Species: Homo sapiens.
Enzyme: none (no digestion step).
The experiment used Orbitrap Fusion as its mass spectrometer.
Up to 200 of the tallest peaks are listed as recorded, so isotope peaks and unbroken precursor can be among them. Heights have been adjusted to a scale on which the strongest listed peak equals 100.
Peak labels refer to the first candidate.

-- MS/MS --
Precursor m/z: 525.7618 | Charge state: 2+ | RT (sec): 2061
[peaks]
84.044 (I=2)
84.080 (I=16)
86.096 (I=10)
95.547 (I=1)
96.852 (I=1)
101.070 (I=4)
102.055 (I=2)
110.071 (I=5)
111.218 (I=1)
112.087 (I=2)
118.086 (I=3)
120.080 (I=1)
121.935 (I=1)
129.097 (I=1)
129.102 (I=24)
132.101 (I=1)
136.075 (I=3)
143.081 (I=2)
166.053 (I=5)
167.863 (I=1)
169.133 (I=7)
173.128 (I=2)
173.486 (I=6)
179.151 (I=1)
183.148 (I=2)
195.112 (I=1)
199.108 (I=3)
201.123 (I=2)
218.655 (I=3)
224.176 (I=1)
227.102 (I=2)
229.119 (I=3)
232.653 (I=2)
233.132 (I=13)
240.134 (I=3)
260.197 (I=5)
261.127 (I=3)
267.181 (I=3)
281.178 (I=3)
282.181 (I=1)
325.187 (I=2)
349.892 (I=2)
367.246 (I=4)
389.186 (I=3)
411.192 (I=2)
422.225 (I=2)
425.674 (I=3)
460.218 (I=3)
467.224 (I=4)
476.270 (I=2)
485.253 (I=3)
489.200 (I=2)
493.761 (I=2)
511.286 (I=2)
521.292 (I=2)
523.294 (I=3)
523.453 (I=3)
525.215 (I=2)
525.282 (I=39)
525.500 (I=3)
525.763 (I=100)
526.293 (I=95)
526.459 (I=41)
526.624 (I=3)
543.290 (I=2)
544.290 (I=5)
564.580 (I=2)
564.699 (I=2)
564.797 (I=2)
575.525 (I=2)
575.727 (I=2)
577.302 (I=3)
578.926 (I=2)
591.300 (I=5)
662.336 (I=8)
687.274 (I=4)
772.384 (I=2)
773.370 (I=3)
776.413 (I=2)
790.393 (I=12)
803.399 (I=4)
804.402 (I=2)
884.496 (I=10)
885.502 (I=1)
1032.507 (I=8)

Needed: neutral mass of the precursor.
Computed: 1049.509 Da. Method: (m/z − 1.00728) × 2.

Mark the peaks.
525.76 [p^2+]; 84.08 [imm(K-NH3)]; 233.13 [a2]; 790.39 [y7]; 86.10 [imm(L/I)]; 662.34 [y6]; 260.20 [y2]; 591.30 [y5]; 101.07 [imm(Q)]; 773.37 [y7-NH3]; 261.13 [b2]; 389.19 [b3]; 460.22 [b4]; 84.04 [imm(E-H2O)]; 102.06 [imm(E)]; 772.38 [y7-H2O]; 493.76 [p-CH4SO^2+]; 325.19 [b3-CH4SO]; 476.27 [y4]; 132.10 [y1]

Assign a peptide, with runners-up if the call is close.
{"M[Oxidation]LQADSEKL": "99%"}

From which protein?
Arf-GAP with coiled-coil, ANK repeat and PH domain-containing protein 2 (ACAP2, Q15057), residues 340 to 348 (not unique: other genes encoding it, 1).

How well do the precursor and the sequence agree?
A theoretical m/z of 525.7604 puts the error at +2.6 ppm.

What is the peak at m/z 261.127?
The ion at m/z 261.127 is b2, corresponding to the first 2 residues (ML), charge 1+.

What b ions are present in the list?
b2, b3 and b4.